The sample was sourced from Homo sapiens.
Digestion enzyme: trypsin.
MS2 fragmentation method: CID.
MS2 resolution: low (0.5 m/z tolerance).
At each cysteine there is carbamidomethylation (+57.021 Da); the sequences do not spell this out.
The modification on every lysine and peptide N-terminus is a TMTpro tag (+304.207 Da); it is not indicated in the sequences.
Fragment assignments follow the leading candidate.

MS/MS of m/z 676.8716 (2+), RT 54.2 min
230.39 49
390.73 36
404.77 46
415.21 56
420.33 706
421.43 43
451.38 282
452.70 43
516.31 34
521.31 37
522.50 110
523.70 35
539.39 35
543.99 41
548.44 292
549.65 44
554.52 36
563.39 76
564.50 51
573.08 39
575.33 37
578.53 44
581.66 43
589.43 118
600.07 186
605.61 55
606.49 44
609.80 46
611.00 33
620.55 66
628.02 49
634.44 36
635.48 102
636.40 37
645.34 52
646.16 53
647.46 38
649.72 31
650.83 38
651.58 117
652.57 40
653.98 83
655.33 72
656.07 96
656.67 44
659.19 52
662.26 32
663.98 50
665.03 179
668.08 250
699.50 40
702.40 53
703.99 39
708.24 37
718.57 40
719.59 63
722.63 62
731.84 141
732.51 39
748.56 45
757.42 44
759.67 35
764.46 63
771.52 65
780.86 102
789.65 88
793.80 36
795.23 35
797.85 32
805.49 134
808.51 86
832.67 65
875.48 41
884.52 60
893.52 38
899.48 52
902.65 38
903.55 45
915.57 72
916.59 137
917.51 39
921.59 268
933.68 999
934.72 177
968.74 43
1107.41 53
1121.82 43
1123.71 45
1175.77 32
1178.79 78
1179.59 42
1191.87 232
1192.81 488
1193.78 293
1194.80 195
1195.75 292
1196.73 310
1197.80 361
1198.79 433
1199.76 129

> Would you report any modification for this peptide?
No, none.

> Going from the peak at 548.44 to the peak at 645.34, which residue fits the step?
The residue mass of proline (P) is 97.05, which matches the gap of 96.90.

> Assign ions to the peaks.
420.33 b1 | 421.43 b1 M+1 | 548.44 b2 | 645.34 b3 | 668.08 precursor-H2O 2+ | 805.49 y6 | 808.51 b4 | 903.55 b5-H2O | 915.57 y7-H2O | 916.59 y7-NH3 | 917.51 y7-NH3 M+1 | 921.59 b5 | 933.68 y7 | 934.72 y7 M+1 | 1178.79 b7

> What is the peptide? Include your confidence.
1. DQPYLWAR (near certain, 98%)

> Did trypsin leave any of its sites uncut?
Count: 0.

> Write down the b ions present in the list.
b1, b2, b3, b4, b5 and b7.

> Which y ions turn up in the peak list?
y6 and y7.